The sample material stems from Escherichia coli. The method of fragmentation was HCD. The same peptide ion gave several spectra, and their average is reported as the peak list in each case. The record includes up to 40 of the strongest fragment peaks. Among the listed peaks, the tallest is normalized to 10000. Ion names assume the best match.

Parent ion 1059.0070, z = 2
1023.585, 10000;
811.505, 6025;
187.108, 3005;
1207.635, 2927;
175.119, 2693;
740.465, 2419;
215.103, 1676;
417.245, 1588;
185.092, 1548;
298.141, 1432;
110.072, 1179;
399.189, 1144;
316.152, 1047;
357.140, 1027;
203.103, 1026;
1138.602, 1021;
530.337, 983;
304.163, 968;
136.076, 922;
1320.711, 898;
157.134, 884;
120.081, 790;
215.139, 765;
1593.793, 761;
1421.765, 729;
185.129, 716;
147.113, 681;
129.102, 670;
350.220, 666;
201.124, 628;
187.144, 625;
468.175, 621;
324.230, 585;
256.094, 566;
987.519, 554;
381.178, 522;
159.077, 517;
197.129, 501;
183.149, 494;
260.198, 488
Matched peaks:
175.119	y_1
304.163	y_2
417.245	y_3
530.337	y_4
740.465	y_6
811.505	y_7
1023.585	y_9
1138.602	y_10
215.103	b_2
316.152	b_3
298.141	b_3-H2O
399.189	b_4-H2O
187.108	a_2
159.077	int. TG
185.092	int. TT-H2O
201.124	int. VT
203.103	int. TT
324.230	int. PII
381.178	int. PDAP
Ranking:
1. DVTTGDTL[Oxidation]C[Carbamidomethyl]DPDAPIILER (confidence 0.99)
Calculated mass: 2115.9994 Da
Intensity explained: 69%
Bond coverage: 10 of 18
Source protein: Elongation factor G (fusA, P0A6M8)
Location: 390-408
Species: Escherichia coli
Residues the ladder does not order: D1-V2, T4-C9, P11-D12, P14-I15